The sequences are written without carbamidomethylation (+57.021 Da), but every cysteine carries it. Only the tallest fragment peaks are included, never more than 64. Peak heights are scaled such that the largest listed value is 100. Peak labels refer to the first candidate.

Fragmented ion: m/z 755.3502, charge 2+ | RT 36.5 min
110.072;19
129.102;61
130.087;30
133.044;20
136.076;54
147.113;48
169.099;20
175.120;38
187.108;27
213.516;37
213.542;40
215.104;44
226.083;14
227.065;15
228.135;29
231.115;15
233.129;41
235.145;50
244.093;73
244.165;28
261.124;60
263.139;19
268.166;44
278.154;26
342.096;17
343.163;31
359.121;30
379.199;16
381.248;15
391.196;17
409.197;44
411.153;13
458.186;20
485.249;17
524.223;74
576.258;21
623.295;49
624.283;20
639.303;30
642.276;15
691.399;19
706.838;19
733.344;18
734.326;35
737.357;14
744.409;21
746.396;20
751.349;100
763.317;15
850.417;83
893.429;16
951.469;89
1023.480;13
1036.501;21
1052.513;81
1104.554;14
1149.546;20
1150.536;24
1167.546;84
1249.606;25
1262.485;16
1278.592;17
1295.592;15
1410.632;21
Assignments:
y1	147.113
y2	278.154
y3	409.197
y4	524.223
y5	623.295
y6	751.349
y7	850.417
y8	951.469
y9	1052.513
y10	1167.546
y11	1295.592
y12	1410.632
b2	215.104
b3	343.163
b4	458.186
y1-H2O	129.102
y1-NH3	130.087
y2-NH3	261.124
y6-H2O	733.344
y6-NH3	734.326
y10-H2O	1149.546
y11-NH3	1278.592
y11-H2O^2	639.303
b6-H2O	642.276
a2	187.108
int. VQ	228.135
int. DQ	244.093
int. DQD	359.121
Best match: VDQDTTVQVDMMK
Confidence: 99%
Molecular formula: C61H104N16O24S2; Calculated monoisotopic mass: 1508.6851 Da; Intensity explained: 60%; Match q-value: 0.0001

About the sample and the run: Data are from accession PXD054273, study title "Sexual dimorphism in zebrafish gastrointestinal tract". Species sampled: Danio rerio. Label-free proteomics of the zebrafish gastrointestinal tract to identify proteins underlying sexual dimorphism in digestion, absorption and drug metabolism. Experimental condition: material: gastrointestinal tract. The protease used was trypsin. Instrument and fragmentation method: Q Exactive HF, HCD.